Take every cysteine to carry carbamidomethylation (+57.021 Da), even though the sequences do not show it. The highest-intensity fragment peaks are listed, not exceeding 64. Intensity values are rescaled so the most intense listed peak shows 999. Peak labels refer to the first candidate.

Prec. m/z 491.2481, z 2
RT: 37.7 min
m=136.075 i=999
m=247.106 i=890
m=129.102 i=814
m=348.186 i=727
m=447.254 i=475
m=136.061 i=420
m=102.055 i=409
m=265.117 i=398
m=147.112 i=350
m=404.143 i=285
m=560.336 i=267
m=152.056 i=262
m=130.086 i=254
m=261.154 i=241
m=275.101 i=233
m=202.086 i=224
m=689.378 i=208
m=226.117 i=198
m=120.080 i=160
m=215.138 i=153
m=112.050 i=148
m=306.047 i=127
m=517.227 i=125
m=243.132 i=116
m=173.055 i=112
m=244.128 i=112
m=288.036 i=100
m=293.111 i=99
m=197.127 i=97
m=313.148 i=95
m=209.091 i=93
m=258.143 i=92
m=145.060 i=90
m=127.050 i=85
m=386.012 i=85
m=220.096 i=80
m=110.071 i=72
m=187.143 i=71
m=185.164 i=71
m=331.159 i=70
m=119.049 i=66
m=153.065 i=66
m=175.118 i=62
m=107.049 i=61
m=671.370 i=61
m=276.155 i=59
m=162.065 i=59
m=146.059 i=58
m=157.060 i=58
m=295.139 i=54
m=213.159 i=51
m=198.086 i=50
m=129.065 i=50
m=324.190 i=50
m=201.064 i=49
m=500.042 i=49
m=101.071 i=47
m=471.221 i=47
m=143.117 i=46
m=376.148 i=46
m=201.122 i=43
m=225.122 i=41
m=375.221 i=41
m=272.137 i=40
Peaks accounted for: 102.055 -> a1+, 129.102 -> y1-H2O+, 130.086 -> y1-NH3+, 136.075 -> immonium Y, 147.112 -> y1+, 185.164 -> int LV-CO, 213.159 -> int LV, 215.138 -> int EL-CO, 225.122 -> int EL-H2O, 243.132 -> int EL, 244.128 -> y2-NH3+, 261.154 -> y2+, 265.117 -> a2+, 275.101 -> b2-H2O+, 293.111 -> b2+, 331.159 -> y3-NH3+, 348.186 -> y3+, 404.143 -> b3-H2O+, 447.254 -> y4+, 517.227 -> b4-H2O+, 560.336 -> y5+, 671.370 -> y6-H2O+, 689.378 -> y6+
Candidate sequences:
- EYELVSNK | almost certain, 99%
PTMs: none
Chemical formula: C43H68N10O16
Calculated monoisotopic mass: 980.4815 Da
Error: +0.2 ppm
Backbone bonds with an ion: 6 of 7
Measured neutral mass: 980.482 Da
Order not shown by the fragments: E1-Y2

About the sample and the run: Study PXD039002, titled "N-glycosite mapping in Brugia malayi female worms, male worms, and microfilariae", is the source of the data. Species sampled: Brugia malayi. Recorded for this sample: material: microfilariae; time: microfilariae; treatment: PNGase F deglycosylation in 18O water; extract: total tryptic peptides (no enrichment). The digestion used trypsin. Note that the data were acquired on Q Exactive with HCD fragmentation.